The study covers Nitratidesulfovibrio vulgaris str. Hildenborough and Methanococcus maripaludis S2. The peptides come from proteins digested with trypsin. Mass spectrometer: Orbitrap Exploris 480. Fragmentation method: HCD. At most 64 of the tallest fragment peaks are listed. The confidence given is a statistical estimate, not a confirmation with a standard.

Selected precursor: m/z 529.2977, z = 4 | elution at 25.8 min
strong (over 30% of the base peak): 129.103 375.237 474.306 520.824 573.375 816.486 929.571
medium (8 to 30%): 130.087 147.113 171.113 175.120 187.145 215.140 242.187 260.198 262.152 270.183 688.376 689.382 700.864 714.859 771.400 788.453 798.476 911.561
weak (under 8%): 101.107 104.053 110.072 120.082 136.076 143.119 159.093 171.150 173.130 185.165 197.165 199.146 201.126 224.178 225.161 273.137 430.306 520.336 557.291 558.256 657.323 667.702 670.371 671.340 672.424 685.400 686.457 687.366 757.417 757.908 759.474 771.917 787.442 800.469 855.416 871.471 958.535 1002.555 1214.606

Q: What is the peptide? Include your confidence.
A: ITNWKEVGGKDEAIVVISR (near certain)

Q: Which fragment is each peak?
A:
101.107 immonium K
159.093 immonium W
175.120 y1
187.145 a2
215.140 b2
262.152 y2
375.237 y3
474.306 y4
573.375 y5
667.702 y18³⁺
686.457 y6
714.859 b13²⁺
771.400 b14²⁺
871.471 b7
Likely also present: KLGSLEGILK, 2+, precursor 529.34. Ions: y1 147.113, b2 242.187, y2 260.198, y4 430.306, b8 798.476, y8 816.486, b9 911.561, y9 929.571